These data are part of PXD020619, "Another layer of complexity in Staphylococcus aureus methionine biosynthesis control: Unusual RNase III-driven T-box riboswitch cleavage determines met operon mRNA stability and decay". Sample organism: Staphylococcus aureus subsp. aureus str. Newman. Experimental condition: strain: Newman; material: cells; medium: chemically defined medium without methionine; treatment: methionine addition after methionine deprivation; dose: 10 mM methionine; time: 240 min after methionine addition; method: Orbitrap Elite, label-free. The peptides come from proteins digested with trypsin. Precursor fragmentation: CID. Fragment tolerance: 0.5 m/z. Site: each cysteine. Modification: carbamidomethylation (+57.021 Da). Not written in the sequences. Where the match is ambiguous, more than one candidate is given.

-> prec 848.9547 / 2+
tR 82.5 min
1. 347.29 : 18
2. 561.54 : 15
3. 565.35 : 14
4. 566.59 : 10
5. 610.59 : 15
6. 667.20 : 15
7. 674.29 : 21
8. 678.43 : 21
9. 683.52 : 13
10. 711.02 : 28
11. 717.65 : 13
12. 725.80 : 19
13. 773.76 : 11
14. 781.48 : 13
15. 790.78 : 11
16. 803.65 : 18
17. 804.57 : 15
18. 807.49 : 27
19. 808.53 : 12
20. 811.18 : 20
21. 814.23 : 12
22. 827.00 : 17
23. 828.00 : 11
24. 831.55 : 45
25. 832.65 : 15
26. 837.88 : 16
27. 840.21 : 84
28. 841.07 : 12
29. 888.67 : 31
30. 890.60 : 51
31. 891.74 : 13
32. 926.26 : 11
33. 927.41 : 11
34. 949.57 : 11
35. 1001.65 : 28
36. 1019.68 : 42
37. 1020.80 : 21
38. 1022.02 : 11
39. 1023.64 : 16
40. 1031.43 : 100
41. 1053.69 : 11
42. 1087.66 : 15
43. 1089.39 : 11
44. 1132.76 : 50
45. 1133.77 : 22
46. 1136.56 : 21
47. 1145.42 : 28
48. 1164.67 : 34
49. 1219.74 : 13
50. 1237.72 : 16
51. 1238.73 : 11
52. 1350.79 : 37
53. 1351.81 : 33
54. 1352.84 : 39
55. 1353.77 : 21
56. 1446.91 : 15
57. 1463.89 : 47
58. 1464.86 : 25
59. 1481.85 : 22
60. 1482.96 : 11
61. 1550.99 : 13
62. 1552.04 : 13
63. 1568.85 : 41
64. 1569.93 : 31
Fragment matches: {"y3 +ISK": 347.29, "y5 +TI": 561.54, "y7 +EL": 803.65, "y8 +S": 890.60, "y9 +E": 1019.68, "y10 +L": 1132.76, "y12 +GY": 1352.84, "y13 +E": 1481.85, "y14 +S": 1568.85, "b5": 565.35, "b6 +L": 678.43, "b7 +E": 807.49, "b9 +SE": 1023.64, "b10 +L": 1136.56, "b11 +T": 1237.72, "b12 +I": 1350.79, "b13 +I": 1463.89, "y9-H2O": 1001.65, "b11-H2O": 1219.74, "b13-NH3": 1446.91, "precursor-H2O++": 840.21, "b7 isotope": 808.53, "y8 isotope": 891.74, "y9 isotope": 1020.80, "y10 isotope": 1133.77, "b11 isotope": 1238.73, "b12 isotope": 1351.81, "y12 isotope": 1353.77, "y13 isotope": 1482.96, "y14 isotope": 1569.93}
ID: KSEGYLESELTIISK (almost certain)
Formula: C75H125N17O27
Calculated mass: 1695.8931 Da
Explained intensity: 55%
Bond coverage: 12 of 14
Protein: UPF0355 protein SAV0387 (SAV0387, Q99WJ2)
Residues: 21-35
Taxon: Staphylococcus aureus